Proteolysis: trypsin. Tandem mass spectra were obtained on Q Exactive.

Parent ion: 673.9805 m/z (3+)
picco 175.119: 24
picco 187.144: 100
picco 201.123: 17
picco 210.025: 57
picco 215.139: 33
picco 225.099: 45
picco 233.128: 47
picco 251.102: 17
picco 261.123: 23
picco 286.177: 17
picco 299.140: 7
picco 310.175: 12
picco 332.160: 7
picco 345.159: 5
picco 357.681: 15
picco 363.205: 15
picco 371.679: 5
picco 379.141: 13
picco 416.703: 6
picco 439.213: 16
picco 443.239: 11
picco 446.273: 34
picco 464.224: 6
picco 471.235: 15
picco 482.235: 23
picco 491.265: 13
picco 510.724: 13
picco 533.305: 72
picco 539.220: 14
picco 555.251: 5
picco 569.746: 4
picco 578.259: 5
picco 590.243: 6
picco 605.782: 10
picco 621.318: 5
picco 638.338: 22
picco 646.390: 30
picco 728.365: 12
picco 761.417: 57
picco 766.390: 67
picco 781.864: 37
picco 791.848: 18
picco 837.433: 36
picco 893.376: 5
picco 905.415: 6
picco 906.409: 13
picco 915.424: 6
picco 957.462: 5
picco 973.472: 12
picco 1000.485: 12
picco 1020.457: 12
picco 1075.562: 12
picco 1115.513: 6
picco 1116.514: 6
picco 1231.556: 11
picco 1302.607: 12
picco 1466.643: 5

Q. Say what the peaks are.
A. 225.099 b2 | 345.159 internal-QCL | 363.205 y3 | 371.679 b6^2 | 379.141 internal-FQC | 464.224 b4-H2O | 482.235 b4 | 491.265 y4 | 510.724 b8^2 | 638.338 y5 | 766.390 y7 | 837.433 y8 | 905.415 b7 | 1000.485 y9 | 1115.513 y10 | 1116.514 y10 iso1

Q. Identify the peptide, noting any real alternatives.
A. SHKEPYYDYAGAFQCLK
Match confidence: almost certain, 99%

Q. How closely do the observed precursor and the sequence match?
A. Calculated m/z: 673.9805; error: 0.0 ppm.

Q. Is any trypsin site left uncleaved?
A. 1, on the C-terminal side of K3.